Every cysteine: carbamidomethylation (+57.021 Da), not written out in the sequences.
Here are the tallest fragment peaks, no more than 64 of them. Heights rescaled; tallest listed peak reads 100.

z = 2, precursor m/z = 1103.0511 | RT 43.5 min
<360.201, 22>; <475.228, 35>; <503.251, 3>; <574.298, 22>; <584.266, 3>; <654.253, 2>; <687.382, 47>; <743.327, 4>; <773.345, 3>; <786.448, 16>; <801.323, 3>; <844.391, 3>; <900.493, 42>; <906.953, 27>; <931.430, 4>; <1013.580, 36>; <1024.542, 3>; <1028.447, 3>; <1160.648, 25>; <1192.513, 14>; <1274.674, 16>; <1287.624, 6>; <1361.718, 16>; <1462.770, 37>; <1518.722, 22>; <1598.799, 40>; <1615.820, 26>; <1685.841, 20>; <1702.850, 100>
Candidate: SSSLQSH(+15.99)TSNFLNVLVDANR
ID confidence: strong
PTMs: oxidation on H7
Chemical formula: C92H149N29O34
Share of listed intensity explained: 96%
Cleavages seen: 13 of 19
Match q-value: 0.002
Source protein: ATP synthase subunit delta, chloroplastic (ATPD, Q9SSS9)
Measured neutral mass: 2204.088 Da
Stretches of unproven order: S1-Q5, A18-R20
Peak identities:
* 360.20 = y3
* 475.23 = y4
* 574.30 = y5
* 687.38 = y6
* 786.45 = y7
* 900.49 = y8
* 1013.58 = y9
* 1160.65 = y10
* 1274.67 = y11
* 1361.72 = y12
* 1462.77 = y13
* 1615.82 = y14
* 1702.85 = y15
* 503.25 = b5
* 743.33 = b7
* 844.39 = b8
* 1192.51 = b11
* 1518.72 = b14
* 1598.80 = y14-17
* 1685.84 = y15-17
* 906.95 = y16-18^2
* 1028.45 = b10-17

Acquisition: The sample material stems from Arabidopsis thaliana. Sample details: strain: Col-0; time: 2.5 weeks growth; medium: soil, 16 hour photoperiod. Proteins were cut into peptides with trypsin. The instrument was Q Exactive.